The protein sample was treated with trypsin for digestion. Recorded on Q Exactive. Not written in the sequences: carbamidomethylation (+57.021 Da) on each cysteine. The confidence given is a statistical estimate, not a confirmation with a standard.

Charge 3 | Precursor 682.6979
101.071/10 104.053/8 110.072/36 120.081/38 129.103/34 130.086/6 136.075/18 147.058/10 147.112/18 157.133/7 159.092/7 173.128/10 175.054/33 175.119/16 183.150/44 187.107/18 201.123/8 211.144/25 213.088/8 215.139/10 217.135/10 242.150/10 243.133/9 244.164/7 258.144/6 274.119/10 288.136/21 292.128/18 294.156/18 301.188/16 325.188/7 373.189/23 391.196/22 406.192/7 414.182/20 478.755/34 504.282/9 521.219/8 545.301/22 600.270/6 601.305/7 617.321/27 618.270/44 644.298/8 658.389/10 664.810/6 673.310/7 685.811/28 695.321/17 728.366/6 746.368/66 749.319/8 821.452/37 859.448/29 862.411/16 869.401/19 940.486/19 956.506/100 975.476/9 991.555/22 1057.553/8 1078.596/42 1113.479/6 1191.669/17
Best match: GALETFVSALTPIETSQGPK (prob. 0.90)
PTMs: none
Theoretical neutral mass: 2045.0681 Da
Explained intensity: 35%
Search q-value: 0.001
Observed mass: 2045.072 Da
Order not fixed by the main ion series: G1-L3, E4-L10, T15-Q17
Marked peaks: 101.071 (a(2)); 120.081 (imm(F)); 129.103 (y(1)-H2O); 130.086 (y(1)-NH3); 147.112 (y(1)); 242.150 (b(3)); 244.164 (y(2)); 258.144 (int. VSA); 301.188 (y(3)); 478.755 (y(9)^2); 601.305 (b(6)-H2O); 617.321 (y(6)); 728.366 (y(7)-H2O); 746.368 (y(7)); 859.448 (y(8)); 956.506 (y(9)); 1057.553 (y(10))